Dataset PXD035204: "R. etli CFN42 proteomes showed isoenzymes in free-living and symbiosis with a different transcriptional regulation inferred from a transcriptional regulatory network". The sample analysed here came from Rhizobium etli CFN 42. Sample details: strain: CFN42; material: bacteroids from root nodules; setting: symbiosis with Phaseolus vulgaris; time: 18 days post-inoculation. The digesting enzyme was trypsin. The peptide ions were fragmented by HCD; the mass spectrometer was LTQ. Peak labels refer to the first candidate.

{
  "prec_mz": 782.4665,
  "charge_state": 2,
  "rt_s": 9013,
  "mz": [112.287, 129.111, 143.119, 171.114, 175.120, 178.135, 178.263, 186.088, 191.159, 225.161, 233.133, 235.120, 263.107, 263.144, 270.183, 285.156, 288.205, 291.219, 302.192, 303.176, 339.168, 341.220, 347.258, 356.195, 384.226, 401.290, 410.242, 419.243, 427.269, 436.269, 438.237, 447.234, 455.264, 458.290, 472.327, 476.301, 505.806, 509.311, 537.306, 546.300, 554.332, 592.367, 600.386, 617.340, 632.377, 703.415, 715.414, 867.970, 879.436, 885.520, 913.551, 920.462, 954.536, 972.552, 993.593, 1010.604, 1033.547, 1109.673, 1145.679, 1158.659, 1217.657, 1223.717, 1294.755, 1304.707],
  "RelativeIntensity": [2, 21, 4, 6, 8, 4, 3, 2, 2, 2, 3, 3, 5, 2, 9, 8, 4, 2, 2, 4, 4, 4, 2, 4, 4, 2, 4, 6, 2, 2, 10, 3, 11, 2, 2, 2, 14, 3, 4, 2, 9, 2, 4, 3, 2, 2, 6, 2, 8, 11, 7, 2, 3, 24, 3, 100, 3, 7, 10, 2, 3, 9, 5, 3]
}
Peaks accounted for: 143.119 a2, 171.114 b2, 175.120 y1, 186.088 internal AN, 270.183 b3, 285.156 internal VAN, 341.220 b4, 384.226 internal VVAN, 427.269 a5, 438.237 b5-NH3, 455.264 b5, 505.806 y10^2, 537.306 b6-NH3, 554.332 b6, 632.377 y6, 703.415 y7, 913.551 y9, 972.552 b11-NH3, 1010.604 y10, 1109.673 y11, 1223.717 y12, 1294.755 y13
Potential peptides:
1. AVVANVPPLAGLSLSR | 99%
Modifications: none; Elemental formula: C70H122N20O20; Species: Rhizobium etli; Order not fixed by the main ion series: A1-V2, P8-L9, G11-S15